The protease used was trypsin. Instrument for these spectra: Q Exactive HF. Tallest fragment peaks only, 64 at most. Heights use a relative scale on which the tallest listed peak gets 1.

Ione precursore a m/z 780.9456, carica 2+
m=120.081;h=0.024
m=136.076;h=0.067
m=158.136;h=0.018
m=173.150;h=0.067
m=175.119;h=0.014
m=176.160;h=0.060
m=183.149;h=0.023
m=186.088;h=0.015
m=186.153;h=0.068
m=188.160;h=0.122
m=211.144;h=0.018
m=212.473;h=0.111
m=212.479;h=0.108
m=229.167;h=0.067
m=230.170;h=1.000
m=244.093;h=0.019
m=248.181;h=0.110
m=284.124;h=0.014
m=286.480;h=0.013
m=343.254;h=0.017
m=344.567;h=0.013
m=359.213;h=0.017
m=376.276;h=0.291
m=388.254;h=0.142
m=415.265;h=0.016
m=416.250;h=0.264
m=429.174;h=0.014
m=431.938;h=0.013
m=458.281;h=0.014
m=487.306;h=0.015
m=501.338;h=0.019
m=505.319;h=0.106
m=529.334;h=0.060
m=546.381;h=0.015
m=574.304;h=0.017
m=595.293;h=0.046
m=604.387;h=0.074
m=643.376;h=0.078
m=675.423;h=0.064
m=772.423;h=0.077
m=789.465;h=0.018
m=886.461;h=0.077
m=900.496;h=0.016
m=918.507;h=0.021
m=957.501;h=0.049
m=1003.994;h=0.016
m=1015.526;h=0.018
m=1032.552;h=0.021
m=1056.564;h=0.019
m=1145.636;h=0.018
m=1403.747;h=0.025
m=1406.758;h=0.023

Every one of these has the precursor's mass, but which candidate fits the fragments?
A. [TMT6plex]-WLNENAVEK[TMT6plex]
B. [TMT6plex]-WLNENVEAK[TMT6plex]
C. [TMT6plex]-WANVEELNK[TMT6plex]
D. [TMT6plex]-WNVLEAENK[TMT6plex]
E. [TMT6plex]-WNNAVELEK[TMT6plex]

Choose A, [TMT6plex]-WLNENAVEK[TMT6plex].

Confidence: 0.99
Peak assignments: 230.170 intact tag; 376.276 y1; 388.254 a1; 416.250 b1; 429.174 internal NENA; 487.306 y2-H2O; 501.338 a2; 505.319 y2; 529.334 b2; 604.387 y3; 643.376 b3; 675.423 y4; 772.423 b4; 789.465 y5; 886.461 b5; 900.496 y6-H2O; 918.507 y6; 957.501 b6; 1015.526 y7-NH3; 1032.552 y7; 1056.564 b7; 1145.636 y8